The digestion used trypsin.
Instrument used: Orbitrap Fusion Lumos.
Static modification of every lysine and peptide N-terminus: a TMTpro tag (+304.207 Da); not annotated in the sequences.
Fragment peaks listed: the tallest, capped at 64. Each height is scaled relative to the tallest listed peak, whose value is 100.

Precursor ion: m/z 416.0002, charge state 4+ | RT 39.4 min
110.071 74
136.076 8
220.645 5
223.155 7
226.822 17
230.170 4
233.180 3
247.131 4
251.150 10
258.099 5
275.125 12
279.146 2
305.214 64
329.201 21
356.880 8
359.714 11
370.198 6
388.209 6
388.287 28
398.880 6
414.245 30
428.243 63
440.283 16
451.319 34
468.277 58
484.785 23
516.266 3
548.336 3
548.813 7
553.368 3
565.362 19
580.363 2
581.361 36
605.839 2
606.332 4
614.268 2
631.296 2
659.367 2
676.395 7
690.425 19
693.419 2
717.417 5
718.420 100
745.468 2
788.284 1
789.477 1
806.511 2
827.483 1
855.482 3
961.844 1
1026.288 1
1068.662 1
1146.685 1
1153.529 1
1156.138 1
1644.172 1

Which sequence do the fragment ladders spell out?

In neutral form, the 4+ precursor at m/z 416.0002 has a mass of 1659.972 Da.

y ladder from the C-terminus, baseline water + proton = 19.018:
y1 451.319: +432.301 = K(+304.21)
y2 565.362: +114.043 = N
y3 693.419: +128.057 = Q
y4 806.511: +113.092 = L/I
What remains between the final y ion and the whole peptide (MH+)? 854.47 = an unresolved gap

b ladder, read from the N-terminal end, beginning with a proton (1.007):
b1 468.277: +467.270 = Y with the terminal +304.21
b2 581.361: +113.084 = L/I
b3 718.420: +137.059 = H
b4 855.482: +137.062 = H

Matched peptide: YIHHLQNK. Calculated mass: 1659.971 Da. These steps cannot tell L from I.

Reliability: high, 99%
Labelled peaks: y1 at 451.319, y2 at 565.362, y3 at 693.419, y4 at 806.511, b1 at 468.277, b2 at 581.361, b3 at 718.420, b3(2+) at 359.714, b4 at 855.482, b4(2+) at 428.243, b5(2+) at 484.785, b6(2+) at 548.813, b7(2+) at 605.839, y2-NH3 at 548.336, y3-NH3 at 676.395, y4-NH3 at 789.477, a1 at 440.283, a2 at 553.368, a3 at 690.425, a4 at 827.483, internal IH-CO at 223.155, internal HH-CO at 247.131, internal IH at 251.150, internal HH at 275.125, internal IHH at 388.209, internal HHLQ at 516.266, immonium H at 110.071, immonium Y at 136.076, intact tag at 305.214